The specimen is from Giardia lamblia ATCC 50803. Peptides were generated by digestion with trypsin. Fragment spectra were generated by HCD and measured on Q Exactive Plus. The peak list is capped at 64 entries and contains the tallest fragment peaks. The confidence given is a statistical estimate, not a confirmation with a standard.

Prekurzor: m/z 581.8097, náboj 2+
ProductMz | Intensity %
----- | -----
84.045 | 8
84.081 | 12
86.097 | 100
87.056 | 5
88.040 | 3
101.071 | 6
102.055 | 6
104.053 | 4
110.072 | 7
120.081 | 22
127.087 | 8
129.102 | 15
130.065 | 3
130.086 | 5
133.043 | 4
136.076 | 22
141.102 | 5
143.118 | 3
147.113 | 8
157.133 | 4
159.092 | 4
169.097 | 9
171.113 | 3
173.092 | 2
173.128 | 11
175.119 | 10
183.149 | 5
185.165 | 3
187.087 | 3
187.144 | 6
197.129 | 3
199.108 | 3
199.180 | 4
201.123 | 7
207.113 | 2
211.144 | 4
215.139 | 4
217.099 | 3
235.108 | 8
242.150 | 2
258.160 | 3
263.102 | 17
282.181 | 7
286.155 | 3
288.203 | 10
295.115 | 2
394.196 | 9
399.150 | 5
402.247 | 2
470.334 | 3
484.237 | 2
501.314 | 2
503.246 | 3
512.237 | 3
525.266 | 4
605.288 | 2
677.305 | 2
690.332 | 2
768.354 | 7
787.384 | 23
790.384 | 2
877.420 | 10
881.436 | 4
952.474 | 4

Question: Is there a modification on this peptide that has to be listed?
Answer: Modifications to report: none.

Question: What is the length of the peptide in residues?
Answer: It has 10 residues.

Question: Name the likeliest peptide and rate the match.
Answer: LPAIYSDDLR [near certain]

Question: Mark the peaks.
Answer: 86.097 imm. L/I | 136.076 imm. Y | 288.203 y2 | 175.119 y1 | 768.354 y6 | 282.181 b3 | 183.149 a2 | 211.144 b2 | 952.474 y8 | 525.266 y9^2 | 881.436 y7 | 88.040 imm. D | 605.288 y5

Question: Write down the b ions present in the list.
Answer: b2 and b3.

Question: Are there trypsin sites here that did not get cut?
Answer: No missed cleavages.

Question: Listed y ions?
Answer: y1, y2, y5, y6, y7, y8 and y9.

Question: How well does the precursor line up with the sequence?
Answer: The calculated m/z equals 581.8088; accordingly, the error equals +1.6 ppm.